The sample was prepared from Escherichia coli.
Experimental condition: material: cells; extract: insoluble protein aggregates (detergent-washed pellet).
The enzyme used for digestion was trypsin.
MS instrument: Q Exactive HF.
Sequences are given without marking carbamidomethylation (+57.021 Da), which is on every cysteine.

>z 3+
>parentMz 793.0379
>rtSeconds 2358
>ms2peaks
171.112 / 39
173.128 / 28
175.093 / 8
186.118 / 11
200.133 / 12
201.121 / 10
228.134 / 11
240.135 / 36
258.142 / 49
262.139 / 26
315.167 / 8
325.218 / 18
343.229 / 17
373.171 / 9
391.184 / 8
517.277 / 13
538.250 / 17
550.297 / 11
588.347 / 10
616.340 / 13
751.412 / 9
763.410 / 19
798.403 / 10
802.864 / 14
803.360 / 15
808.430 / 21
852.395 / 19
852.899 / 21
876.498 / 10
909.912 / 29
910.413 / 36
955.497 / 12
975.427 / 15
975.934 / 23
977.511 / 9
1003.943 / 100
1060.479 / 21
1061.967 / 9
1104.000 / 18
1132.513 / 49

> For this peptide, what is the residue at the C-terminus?
Lysine [K].

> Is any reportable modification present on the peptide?
None to report.

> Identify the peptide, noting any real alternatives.
1. IGSLGMDVYENERDLFFEDK	very strong, 99%

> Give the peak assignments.
1003.943  y16++
258.142  b3
1132.513  y19++
171.112  b2
240.135  b3-H2O
910.413  y14++ 13C
909.912  y14++
173.128  internal SL-CO
262.139  y2
975.934  y15++ 13C
852.899  y13++ 13C
1060.479  y17++
852.395  y13++
1104.000  y18++
538.250  y4
803.360  y12++ 13C
975.427  y15++
802.864  y12++
798.403  y6
201.121  internal SL
373.171  y3-H2O
315.167  internal GSLG
391.184  y3

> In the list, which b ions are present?
b2 and b3.

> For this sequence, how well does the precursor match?
Computed m/z 793.0387, giving -1.1 ppm error.